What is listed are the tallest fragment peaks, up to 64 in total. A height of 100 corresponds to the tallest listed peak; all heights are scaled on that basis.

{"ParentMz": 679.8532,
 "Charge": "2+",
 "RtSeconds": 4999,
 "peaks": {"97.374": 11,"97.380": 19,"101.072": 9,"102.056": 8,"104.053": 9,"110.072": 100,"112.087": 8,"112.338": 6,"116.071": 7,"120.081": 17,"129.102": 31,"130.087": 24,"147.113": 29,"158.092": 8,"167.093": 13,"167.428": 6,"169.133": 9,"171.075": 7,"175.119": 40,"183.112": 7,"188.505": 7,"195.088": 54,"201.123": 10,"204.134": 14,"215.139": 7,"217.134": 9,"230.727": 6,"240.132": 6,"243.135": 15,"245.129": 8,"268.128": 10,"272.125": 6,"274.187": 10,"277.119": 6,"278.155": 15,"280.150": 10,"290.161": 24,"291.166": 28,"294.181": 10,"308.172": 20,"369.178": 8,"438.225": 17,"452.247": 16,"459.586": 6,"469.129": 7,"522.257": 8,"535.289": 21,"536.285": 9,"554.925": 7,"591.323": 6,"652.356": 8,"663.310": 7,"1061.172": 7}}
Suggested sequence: HGLMTVGQPFSGK
Match probability: 99%
Other candidates: none
Modified residues: none
Chemical formula: C60H95N17O17S
Explained intensity: 55%
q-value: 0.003
Protein match: AAA+ ATPase domain-containing protein (CHLRE_16g685450v5, A0A2K3CUR8)
Organism: Chlamydomonas reinhardtii
Precursor neutral mass: 1357.692 Da
Annotated peaks:
147.113	y1+ +K
204.134	y2+ +G
291.166	y3+ +S
535.289	y5+ +PF
195.088	b2+ +HG
308.172	b3+ +L
129.102	y1-H2O+
130.087	y1-NH3+
290.161	b3-H2O+
167.093	a2+
183.112	internal TV-H2O
201.123	internal TV
217.134	internal PF-CO
245.129	internal PF
101.072	imm Q
104.053	imm M
110.072	imm H
120.081	imm F

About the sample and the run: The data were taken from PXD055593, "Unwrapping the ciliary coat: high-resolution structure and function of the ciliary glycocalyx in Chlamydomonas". Sample source (organism): Chlamydomonas reinhardtii. Isolated cilia lysed in Tris/SDS buffer with sonication, 60 µg protein digested with trypsin and desalted; nano-LC on a 50 cm C18 column, Q Exactive HF, in-source collision-induced dissociation MS/MS for N-glycopeptide identification. Sample conditions: strain: M32; genotype: wild type; material: isolated cilia. Cleaved with trypsin. Acquisition details: instrument Q Exactive HF, fragmentation HCD.